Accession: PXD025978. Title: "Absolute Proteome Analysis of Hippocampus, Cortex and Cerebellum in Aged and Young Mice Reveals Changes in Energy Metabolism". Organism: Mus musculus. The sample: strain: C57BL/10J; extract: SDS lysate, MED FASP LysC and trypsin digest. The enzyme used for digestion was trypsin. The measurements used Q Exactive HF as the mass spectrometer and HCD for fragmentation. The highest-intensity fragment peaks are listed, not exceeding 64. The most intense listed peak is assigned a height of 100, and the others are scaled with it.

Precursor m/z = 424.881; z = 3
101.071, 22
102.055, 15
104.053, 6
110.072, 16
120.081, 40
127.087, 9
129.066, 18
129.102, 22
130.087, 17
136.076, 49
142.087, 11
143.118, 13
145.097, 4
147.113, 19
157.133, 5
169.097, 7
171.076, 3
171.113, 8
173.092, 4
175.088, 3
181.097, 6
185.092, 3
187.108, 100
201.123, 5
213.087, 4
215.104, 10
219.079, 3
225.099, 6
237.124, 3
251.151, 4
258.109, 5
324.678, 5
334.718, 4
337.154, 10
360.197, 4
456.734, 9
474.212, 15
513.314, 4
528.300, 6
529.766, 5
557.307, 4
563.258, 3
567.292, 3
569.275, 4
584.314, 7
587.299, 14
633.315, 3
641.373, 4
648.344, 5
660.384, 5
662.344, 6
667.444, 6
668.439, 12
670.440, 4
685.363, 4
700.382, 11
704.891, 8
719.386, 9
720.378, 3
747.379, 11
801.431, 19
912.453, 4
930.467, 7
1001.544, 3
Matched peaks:
- y1, 147.113
- y3, 337.154
- y4, 474.212
- y5, 587.299
- y6, 700.382
- y7, 801.431
- y8, 930.467
- y10++, 529.766
- b2, 215.104
- y1-H2O, 129.102
- y1-NH3, 130.087
- y8-H2O, 912.453
- y8-H2O++, 456.734
- a2, 187.108
- GAE internal, 258.109
- imm. E, 102.055
- imm. H, 110.072
Potential peptides:
- DVGAETLLHSCK [99%]
PTMs: none; Chemical formula: C53H89N15O19S; Theoretical neutral mass: 1271.6180 Da; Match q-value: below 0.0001; Protein match: Cytosolic non-specific dipeptidase (Cndp2, Q9D1A2); Residues: 290-301; Neutral mass: 1271.621 Da; Order not shown by the fragments: D1-V2, G3-A4, S10-C11